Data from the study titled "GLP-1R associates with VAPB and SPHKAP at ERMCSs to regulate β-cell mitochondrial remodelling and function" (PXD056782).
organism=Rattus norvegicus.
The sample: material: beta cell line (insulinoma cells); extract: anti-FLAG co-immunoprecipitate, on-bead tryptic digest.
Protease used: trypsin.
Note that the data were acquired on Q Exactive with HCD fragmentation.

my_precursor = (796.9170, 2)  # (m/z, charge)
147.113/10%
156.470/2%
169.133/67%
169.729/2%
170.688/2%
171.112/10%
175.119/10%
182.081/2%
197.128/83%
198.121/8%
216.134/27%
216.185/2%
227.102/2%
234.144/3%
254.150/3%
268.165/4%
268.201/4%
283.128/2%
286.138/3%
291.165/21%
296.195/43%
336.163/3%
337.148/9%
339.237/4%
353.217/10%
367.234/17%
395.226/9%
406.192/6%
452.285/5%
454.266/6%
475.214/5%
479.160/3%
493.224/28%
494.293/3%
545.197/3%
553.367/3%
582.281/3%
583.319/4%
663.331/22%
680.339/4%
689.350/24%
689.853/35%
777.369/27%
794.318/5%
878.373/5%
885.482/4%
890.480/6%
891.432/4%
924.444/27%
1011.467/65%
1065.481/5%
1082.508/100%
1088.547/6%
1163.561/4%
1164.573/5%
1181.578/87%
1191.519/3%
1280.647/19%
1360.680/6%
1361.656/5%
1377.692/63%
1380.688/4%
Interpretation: SKPVVASFNGLSDGSK (prob. 99%)
Mods: none
Calculated mass: 1591.8206 Da
Explained intensity: 87%
Neutral mass: 1591.819 Da
Cleavage: one end was not made by the enzyme
Assigned peaks: y11 (1082.51), y12 (1181.58), internal PV (197.13), internal PV-CO (169.13), y10 (1011.47), y14 (1377.69), internal PVV (296.20), y14++ M+1 (689.85), y5 (493.22), b2 (216.13), y9 (924.44), y8 (777.37), y14++ (689.35), y7 (663.33), y3 (291.17), y13 (1280.65), internal PVVA (367.23), internal VA (171.11), y1 (147.11), b4-NH3 (395.23), b2-H2O (198.12), y14-NH3 (1360.68), y4 (406.19), internal PVVAS (454.27), y12-H2O M+1 (1164.57), y5-H2O (475.21), y11-NH3 (1065.48), b14++ (680.34), y12-H2O (1163.56), b5-NH3 (494.29), y2 (234.14), y12-H2O++ (582.28)